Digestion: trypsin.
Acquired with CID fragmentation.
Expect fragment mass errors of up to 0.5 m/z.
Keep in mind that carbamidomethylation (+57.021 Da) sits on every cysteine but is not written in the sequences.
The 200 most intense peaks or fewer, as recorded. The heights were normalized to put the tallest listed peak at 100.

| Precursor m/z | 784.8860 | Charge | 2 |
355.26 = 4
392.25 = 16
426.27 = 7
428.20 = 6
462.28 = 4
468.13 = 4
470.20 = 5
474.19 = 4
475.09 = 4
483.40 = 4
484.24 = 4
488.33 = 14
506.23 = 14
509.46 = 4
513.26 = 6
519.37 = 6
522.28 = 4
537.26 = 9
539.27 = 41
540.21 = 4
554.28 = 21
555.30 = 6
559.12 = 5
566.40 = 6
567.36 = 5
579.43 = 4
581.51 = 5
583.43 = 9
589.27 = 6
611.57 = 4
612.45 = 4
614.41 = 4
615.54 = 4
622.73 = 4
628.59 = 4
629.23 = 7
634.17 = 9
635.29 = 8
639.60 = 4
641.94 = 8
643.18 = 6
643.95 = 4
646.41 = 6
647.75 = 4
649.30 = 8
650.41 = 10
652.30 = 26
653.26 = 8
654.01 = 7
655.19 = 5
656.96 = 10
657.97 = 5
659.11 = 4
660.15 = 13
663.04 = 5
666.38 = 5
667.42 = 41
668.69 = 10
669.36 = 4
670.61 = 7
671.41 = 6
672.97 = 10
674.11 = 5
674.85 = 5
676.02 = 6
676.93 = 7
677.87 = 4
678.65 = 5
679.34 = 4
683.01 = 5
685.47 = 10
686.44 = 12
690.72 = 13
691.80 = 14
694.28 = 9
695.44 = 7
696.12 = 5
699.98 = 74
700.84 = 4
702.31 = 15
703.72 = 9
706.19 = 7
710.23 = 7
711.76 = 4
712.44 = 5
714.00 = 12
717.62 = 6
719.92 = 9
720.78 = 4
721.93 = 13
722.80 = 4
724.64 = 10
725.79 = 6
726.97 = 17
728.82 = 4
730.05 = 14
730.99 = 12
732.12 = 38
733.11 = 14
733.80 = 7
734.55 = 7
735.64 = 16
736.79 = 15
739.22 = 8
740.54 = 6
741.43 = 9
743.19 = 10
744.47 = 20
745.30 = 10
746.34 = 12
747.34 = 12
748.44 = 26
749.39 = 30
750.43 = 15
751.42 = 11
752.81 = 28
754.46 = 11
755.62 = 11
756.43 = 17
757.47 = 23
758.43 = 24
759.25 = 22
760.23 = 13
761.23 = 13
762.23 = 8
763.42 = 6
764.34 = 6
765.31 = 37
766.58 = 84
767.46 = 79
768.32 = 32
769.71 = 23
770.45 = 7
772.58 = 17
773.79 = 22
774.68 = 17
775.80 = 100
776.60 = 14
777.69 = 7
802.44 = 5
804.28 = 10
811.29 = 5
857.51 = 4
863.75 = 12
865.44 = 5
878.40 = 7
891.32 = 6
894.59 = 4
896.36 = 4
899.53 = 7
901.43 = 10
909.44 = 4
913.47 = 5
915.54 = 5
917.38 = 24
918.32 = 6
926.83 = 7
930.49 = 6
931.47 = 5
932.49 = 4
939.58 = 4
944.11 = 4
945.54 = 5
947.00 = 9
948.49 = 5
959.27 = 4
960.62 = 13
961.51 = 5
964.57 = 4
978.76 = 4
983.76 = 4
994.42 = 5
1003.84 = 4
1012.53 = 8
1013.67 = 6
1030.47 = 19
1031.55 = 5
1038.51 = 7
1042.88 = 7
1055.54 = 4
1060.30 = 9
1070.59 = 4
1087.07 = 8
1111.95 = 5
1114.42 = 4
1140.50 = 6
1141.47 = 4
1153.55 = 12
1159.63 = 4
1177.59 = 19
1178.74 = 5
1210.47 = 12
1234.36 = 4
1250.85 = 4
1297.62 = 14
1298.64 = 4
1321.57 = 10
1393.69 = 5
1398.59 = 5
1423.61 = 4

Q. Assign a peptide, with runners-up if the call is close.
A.
  AVTSGDCLLIM[+15.9949]GSTK, near certain, 99%

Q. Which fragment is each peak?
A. 392.25 y4; 513.26 b6-H2O; 539.27 y5; 540.21 y5 isotope; 649.30 y12^2; 652.30 y6; 653.26 y6 isotope; 699.98 y13^2; 749.39 y14^2; 765.31 y7; 775.80 parent-H2O^2; 804.28 b8; 917.38 b9; 918.32 b9 isotope; 1012.53 b10-H2O; 1030.47 b10; 1031.55 b10 isotope; 1038.51 y9; 1153.55 y10; 1177.59 b11; 1178.74 b11 isotope; 1210.47 y11; 1297.62 y12; 1298.64 y12 isotope; 1321.57 b13; 1398.59 y13

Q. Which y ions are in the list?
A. y4, y5, y6, y7, y9, y10, y11, y12, y13 and y14.

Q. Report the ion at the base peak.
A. The peak at m/z 775.80 is the ion parent-H2O^2, which here means the whole peptide after loss of water.

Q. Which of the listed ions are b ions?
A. b8, b9, b10, b11 and b13.

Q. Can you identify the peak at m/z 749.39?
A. m/z 749.39 = y14^2; the last 14 residues (VTSGDCLLIMGSTK), charge 2+.